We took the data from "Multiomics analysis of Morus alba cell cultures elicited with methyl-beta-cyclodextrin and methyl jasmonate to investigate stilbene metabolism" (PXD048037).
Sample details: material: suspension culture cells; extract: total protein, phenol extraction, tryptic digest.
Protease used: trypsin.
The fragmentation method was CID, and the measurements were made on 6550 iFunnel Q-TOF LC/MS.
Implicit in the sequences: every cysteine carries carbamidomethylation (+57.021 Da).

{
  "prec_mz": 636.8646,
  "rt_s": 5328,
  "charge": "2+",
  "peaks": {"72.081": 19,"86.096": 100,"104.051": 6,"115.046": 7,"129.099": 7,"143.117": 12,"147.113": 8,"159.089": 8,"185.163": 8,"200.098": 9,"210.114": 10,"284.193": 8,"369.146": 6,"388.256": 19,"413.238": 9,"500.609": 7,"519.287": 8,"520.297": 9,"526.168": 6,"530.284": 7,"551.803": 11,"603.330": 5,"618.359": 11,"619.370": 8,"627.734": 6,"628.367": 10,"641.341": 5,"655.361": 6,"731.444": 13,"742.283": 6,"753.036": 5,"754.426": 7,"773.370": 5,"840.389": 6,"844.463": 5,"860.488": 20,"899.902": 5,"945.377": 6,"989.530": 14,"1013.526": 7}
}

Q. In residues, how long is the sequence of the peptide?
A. Its length is 12 residues.

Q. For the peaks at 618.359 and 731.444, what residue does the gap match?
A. A difference of 113.085 is observed; it matches leucine or isoleucine (L/I), residue mass 113.084.

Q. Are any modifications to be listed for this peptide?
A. Nope.

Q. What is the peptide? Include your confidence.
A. {"LGLEELVMAGLK": "99%"}

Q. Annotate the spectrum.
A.
imm. L/I: 86.096
y8: 860.488
y4: 388.256
imm. V: 72.081
y9: 989.530
y7: 731.444
a2: 143.117
y6: 618.359
y10^2: 551.803
b4: 413.238
b3: 284.193
y5: 519.287
y1: 147.113
b7: 754.426
b10: 1013.526
imm. M: 104.051
b6: 655.361

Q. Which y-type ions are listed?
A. y1, y4, y5, y6, y7, y8, y9 and y10.

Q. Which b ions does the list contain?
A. b3, b4, b6, b7 and b10.

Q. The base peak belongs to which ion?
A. m/z 86.096 = imm. L/I; the immonium ion of leucine or isoleucine.